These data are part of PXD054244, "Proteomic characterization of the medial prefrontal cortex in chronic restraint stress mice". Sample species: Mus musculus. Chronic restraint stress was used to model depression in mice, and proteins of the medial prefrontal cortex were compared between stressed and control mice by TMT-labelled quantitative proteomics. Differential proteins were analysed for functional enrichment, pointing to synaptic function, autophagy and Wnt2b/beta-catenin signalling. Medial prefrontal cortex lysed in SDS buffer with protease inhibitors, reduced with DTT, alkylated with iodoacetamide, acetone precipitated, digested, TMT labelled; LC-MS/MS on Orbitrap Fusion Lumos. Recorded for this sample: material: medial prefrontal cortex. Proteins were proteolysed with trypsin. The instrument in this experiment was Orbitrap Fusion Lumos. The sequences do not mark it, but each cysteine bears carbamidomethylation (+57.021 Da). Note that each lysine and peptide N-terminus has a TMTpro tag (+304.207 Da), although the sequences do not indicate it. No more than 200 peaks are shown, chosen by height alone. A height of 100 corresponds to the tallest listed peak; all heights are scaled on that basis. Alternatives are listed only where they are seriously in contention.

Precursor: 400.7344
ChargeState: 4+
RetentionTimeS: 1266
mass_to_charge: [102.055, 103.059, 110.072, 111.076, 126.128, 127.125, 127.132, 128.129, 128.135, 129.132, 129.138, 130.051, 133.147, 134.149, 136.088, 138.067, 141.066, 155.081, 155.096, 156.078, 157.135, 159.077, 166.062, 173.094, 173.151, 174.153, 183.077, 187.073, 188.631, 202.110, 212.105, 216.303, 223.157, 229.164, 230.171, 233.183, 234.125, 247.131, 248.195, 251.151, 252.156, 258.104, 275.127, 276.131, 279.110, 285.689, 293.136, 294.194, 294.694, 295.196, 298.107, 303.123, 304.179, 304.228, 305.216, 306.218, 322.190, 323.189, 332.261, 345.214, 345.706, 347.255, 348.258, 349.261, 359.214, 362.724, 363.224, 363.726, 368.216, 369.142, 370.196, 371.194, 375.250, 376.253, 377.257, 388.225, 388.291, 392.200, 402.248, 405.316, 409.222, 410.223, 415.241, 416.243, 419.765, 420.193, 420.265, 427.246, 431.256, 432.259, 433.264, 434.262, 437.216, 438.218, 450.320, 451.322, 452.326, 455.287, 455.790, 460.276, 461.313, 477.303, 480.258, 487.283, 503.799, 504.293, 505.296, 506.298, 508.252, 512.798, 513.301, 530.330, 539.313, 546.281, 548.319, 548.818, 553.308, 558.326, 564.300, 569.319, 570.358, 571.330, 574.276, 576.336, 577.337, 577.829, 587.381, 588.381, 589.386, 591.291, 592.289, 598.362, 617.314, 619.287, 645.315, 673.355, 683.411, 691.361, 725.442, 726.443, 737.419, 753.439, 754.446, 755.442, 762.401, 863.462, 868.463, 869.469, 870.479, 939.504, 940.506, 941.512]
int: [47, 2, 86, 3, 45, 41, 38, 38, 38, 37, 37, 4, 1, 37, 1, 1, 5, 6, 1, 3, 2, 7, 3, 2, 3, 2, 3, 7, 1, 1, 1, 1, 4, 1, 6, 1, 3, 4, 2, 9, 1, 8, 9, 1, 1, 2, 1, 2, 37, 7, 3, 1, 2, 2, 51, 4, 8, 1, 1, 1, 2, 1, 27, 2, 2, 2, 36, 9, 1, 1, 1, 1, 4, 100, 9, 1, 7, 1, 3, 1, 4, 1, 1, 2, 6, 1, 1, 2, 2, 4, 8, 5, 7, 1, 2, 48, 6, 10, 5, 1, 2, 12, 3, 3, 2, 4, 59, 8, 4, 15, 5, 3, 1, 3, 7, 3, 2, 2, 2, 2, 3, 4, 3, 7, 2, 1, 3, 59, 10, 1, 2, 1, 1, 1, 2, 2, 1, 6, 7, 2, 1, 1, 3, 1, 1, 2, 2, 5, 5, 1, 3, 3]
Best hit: AEADALHHK
Est. probability: 99%
Chemical formula: C58[13C]14H116N16[15N]4O20
Calculated mass: 1598.9026 Da
Share of listed intensity explained: 83%
Backbone bonds with an ion: 8 of 8
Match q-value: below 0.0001
Source protein: Reticulophagy regulator 2 (Retreg2, Q6NS82)
Position in protein: 244-252
Species: Mus musculus
Precursor neutral mass: 1598.908 Da
Assigned peaks: 376.253 (b1+); 110.072 (imm. H); 588.381 (y2+); 505.296 (b2+); 305.216 (whole tag); 451.322 (y1+); 102.055 (imm. E); 126.128 (tag reporter); 127.125 (tag reporter); 128.135 (tag reporter); 128.129 (tag reporter); 127.132 (tag reporter); 134.149 (tag reporter); 129.132 (tag reporter); 129.138 (tag reporter); 294.694 (y2++); 363.224 (y3++); 348.258 (a1+); 512.798 (y6++); 477.303 (a2+); 455.287 (y5++); 589.386 (y2+ 13C); 251.151 (internal-LH); 275.127 (internal-HH); 377.257 (b1+ 13C); 363.726 (y3++ 13C); 322.190 (internal-ALH); 506.298 (b2+ 13C); 187.073 (internal-AD); 576.336 (b3+); 548.319 (y7++); 295.196 (y2++ 13C); 725.442 (y3+); 437.216 (internal-DALH); 159.077 (internal-AD-CO); 691.361 (b4+); 419.765 (y4++); 452.326 (y1+ 13C); 455.790 (y5++ 13C); 513.301 (y6++ 13C); 247.131 (internal-HH-CO); 306.218 (whole tag 13C); 223.157 (internal-LH-CO); 487.283 (b2-H2O+); 111.076 (imm. H 13C); 548.818 (y7++ 13C); 558.326 (b3-H2O+); 349.261 (a1+ 13C); 673.355 (b4-H2O+); 577.337 (b3+ 13C); 103.059 (imm. E 13C); 726.443 (y3+ 13C); 276.131 (internal-HH 13C); 762.401 (b5+); 371.194 (internal-ADAL); 420.265 (y4++ 13C); 539.313 (y7-H2O++); 438.218 (internal-DALH 13C); 252.156 (internal-LH 13C); 133.147 (tag reporter)